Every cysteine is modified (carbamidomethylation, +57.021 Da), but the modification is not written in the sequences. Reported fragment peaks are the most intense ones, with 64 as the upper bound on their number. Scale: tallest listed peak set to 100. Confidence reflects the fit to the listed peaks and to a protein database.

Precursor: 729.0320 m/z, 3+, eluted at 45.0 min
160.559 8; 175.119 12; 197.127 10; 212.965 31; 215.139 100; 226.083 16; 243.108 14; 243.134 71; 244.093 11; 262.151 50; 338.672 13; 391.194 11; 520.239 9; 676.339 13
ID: LEENQILVSRPDDERESR (0.90)
Calculated mass: 2184.0771 Da | Precursor mass error: -1.3 ppm | Explained intensity: 84% | Bonds covered: 5 of 17 | Neutral mass: 2184.074 Da | Order not shown by the fragments: L1-E2, E3-D13, E14-R15
Fragment matches: 215.139 = a_2, 243.134 = b_2, 262.151 = y_2, 226.083 = int EN-H2O, 243.108 = int NQ, 338.672 = y_5 2+, 676.339 = y_5, 175.119 = y_1, 391.194 = y_3, 244.093 = int EN

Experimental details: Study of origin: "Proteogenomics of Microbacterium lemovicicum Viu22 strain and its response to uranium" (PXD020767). The sample analysed here came from Microbacterium sp. LEw-1055. The peptides come from proteins digested with trypsin. The instrument used was Q Exactive HF.